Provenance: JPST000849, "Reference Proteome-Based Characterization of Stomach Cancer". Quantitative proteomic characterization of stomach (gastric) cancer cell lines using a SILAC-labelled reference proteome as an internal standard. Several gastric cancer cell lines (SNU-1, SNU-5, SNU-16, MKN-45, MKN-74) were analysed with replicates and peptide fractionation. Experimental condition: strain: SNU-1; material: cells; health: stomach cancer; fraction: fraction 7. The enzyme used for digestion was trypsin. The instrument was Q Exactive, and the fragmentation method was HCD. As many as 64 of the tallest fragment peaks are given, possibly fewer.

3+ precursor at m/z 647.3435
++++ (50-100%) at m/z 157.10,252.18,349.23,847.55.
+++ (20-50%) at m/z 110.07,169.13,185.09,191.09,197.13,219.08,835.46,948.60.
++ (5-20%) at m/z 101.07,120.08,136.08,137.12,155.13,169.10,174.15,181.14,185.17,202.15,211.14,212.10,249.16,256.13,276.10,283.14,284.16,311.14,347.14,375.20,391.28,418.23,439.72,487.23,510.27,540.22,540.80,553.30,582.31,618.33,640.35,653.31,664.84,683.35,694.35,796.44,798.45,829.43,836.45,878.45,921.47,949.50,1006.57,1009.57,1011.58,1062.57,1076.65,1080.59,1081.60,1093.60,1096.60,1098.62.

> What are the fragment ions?
155.13 is y1, 252.18 is y2, 349.23 is y3, 835.46 is y7, 418.23 is y7++, 949.50 is y8, 664.84 is y11++, 618.33 is y17+++, 185.09 is b2, 256.13 is b3, 375.20 is b8++, 439.72 is b9++, 137.12 is y1-H2O, 157.10 is a2, 487.23 is int(PNFQ), 101.07 is immonium Q, 110.07 is immonium H, 120.08 is immonium F

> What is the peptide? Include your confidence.
  SPAGSIVHELNPNFQPPK[Label:13C(6)15N(2)] | 0.99